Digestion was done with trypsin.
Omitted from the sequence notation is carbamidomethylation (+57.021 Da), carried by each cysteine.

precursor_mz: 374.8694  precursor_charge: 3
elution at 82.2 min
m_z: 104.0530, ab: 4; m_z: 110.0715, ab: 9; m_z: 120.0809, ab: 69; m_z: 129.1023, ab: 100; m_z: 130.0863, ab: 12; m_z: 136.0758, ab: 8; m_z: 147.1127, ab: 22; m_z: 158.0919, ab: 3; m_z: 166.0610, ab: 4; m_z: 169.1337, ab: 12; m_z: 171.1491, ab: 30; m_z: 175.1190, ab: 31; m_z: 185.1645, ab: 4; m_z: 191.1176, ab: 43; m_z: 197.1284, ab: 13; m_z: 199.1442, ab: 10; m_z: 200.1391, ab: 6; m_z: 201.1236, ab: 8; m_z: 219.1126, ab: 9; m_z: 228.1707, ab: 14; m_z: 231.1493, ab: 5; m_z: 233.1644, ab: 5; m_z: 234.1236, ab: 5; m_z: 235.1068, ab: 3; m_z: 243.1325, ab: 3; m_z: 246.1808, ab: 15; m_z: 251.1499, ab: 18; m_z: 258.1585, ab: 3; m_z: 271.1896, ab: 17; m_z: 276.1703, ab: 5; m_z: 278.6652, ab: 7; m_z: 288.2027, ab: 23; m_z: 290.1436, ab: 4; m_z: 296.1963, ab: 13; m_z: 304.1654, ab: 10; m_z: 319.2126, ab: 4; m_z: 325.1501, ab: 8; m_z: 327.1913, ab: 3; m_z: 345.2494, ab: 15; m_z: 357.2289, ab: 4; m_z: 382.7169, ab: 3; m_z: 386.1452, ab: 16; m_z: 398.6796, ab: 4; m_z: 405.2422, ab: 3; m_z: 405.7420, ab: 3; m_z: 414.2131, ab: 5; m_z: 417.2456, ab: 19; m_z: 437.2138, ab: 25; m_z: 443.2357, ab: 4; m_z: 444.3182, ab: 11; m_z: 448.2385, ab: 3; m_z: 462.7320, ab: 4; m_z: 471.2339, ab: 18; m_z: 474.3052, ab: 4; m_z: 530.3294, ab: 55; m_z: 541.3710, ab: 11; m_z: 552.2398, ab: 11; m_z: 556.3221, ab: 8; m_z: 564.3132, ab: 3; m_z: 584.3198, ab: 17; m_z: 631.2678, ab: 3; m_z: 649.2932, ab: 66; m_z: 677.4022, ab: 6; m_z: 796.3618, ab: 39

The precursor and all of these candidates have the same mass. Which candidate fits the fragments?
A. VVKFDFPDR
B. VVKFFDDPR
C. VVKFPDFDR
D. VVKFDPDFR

Best fit: C

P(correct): 99%
Peak labels: 120.0809 = immonium F, 649.2932 = y5, 796.3618 = y6, 175.1190 = y1, 171.1491 = a2, 437.2138 = y3, 552.2398 = y4, 199.1442 = b2, 219.1126 = y3²⁺, 325.1501 = y5²⁺, 290.1436 = y2, 462.7320 = y7²⁺, 398.6796 = y6²⁺, 474.3052 = b4, 158.0919 = y1-NH3
Looks chimeric with: LHYGLPVVVK (3+, m/z 375.57): 147.1127 = y1, 246.1808 = y2, 251.1499 = b2, 345.2494 = y3, 414.2131 = b3, 444.3182 = y4, 471.2339 = b4, 541.3710 = y5, 584.3198 = b5